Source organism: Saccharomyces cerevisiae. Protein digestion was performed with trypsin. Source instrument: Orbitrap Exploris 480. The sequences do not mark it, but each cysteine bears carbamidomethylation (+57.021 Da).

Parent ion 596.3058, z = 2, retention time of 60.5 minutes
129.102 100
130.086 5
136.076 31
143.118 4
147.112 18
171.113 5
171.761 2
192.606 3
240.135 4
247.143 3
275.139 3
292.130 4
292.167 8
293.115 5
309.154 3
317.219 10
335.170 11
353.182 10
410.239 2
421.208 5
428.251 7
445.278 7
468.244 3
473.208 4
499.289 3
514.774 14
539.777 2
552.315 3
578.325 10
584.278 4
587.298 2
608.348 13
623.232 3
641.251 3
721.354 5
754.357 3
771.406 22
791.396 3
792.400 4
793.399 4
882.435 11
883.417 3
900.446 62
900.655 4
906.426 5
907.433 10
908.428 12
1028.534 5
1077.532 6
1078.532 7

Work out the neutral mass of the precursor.
In daltons, 1190.597, from (m/z − 1.00728) × 2.

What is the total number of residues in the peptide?
It has 9 residues.

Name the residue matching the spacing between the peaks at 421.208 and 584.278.
The separation is 163.070, consistent with tyrosine (Y) at residue mass 163.063.

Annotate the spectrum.
147.112 [y(1) +K], 317.219 [y(3) +GL], 445.278 [y(4) +Q], 608.348 [y(5) +Y], 771.406 [y(6) +Y], 900.446 [y(7) +E], 1028.534 [y(8) +K], 514.774 [y(8)++], 292.167 [b(2) +YK], 421.208 [b(3) +E], 584.278 [b(4) +Y], 129.102 [y(1)-H2O], 130.086 [y(1)-NH3], 428.251 [y(4)-NH3], 882.435 [y(7)-H2O], 883.417 [y(7)-NH3], 275.139 [b(2)-NH3], 587.298 [precursor-H2O++], 143.118 [internal GL-CO], 171.113 [internal GL], 292.130 [internal YQ], 293.115 [internal EY], 136.076 [immonium Y]

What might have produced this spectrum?
#1 YKEYYQGLK: very high